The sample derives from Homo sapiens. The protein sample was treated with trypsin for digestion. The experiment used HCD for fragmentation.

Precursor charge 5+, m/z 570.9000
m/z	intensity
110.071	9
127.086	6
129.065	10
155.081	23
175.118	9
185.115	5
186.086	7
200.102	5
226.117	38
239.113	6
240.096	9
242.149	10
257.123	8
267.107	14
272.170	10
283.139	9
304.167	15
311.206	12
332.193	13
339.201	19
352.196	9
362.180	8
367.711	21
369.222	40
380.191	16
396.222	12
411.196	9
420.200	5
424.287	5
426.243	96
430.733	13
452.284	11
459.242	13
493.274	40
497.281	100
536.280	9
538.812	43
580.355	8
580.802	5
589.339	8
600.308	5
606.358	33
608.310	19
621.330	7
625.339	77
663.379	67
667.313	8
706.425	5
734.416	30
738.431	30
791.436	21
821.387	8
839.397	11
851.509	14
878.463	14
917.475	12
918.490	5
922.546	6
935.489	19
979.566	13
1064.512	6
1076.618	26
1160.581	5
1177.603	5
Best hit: HELLLGAGSGPGAGQQQ[Deamidated]ATPGALLQAGPPR
How sure: 35%
Other candidates: HELLLGAGSGPGAGQQ[Deamidated]QATPGALLQAGPPR (30%); HELLLGAGSGPGAGQ[Deamidated]QQATPGALLQAGPPR (30%)
Localization is not certain.
Taxon: Homo sapiens
Observed mass: 2849.464 Da
Marked peaks under the best match: imm. H at 110.071; int GP-28 at 127.086; int GA at 129.065; int GP at 155.081; y1 at 175.118; y3(2+) at 185.115; int GQ at 186.086; int QA at 200.102; int PGA at 226.117; a2 at 239.113; int LQ at 242.149; int QQ at 257.123; b2 at 267.107; y2 at 272.170; int GPGA at 283.139; b6(2+) at 332.193; int PGAL at 339.201; a3 at 352.196; b3-18 at 362.180; b7(2+) at 367.711; y3 at 369.222; b3 at 380.191; b8(2+) at 396.222; int PGAGQ at 411.196; y4 at 426.243; b9-18(2+) at 430.733; int PGALL at 452.284; b10-18(2+) at 459.242; b4 at 493.274; y5 at 497.281; b12-18(2+) at 536.280; y11(2+) at 538.812; b13(2+) at 580.802; y12(2+) at 589.339; b14-18(2+) at 600.308; b5 at 606.358; y6-17 at 608.310; y6 at 625.339; b6 at 663.379; a7 at 706.425; b7 at 734.416; b8 at 791.436; y8 at 851.509; b9 at 878.463; b10-18 at 917.475; y9 at 922.546; b10 at 935.489; y10 at 979.566; y11 at 1076.618; b25(2+) at 1177.603